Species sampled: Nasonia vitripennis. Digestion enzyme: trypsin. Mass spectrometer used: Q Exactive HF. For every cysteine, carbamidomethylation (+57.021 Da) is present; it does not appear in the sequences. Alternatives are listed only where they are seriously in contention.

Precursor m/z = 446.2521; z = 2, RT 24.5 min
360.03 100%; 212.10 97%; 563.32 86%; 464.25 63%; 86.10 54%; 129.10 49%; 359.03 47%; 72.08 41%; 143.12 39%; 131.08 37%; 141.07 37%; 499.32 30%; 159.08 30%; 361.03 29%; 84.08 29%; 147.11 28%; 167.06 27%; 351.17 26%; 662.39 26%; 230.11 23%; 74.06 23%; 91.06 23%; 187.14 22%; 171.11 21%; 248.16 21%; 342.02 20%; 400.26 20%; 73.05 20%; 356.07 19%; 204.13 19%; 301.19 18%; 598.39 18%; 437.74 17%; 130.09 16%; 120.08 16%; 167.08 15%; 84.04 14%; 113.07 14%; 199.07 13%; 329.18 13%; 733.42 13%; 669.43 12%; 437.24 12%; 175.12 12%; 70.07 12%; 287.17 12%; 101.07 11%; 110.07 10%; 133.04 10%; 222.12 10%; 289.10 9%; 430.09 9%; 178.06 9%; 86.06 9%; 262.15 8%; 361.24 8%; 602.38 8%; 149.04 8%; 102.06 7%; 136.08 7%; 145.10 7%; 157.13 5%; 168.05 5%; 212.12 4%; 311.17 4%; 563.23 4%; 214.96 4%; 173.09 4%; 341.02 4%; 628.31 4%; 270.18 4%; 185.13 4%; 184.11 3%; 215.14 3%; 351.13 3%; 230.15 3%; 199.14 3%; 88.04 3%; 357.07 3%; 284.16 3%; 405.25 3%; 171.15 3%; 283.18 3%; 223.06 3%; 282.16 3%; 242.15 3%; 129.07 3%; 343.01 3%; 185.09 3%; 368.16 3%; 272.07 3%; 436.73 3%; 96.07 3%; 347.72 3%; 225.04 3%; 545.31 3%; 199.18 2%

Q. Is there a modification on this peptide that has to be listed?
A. Yes, the peptide is modified: oxidation on M7.

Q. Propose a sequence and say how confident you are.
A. GTAVVLM(ox)GK, 99%

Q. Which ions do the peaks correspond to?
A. b3-H2O at 212.10 | y5 at 563.32 | y4 at 464.25 | immonium L/I at 86.10 | y1-H2O at 129.10 | immonium V at 72.08 | int AV-CO at 143.12 | a2 at 131.08 | b2-H2O at 141.07 | y5-CH4SO at 499.32 | b2 at 159.08 | immonium K-NH3 at 84.08 | y1 at 147.11 | y3 at 351.17 | y6 at 662.39 | b3 at 230.11 | immonium T at 74.06 | int AV at 171.11 | y4-CH4SO at 400.26 | y2 at 204.13 | a4 at 301.19 | y6-CH4SO at 598.39 | precursor-NH3++ at 437.74 | y1-NH3 at 130.09 | b4 at 329.18 | y7 at 733.42 | y7-CH4SO at 669.43 | y3-CH4SO at 287.17 | int TA-CO at 145.10 | b4-H2O at 311.17 | int TA at 173.09 | int AVV at 270.18 | int VV at 199.14 | int VV-CO at 171.15 | y5++ at 282.16

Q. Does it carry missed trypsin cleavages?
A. None.

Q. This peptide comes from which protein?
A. 60S acidic ribosomal protein P0 (100114285, A0A7M7QVV3), residues 49 to 57.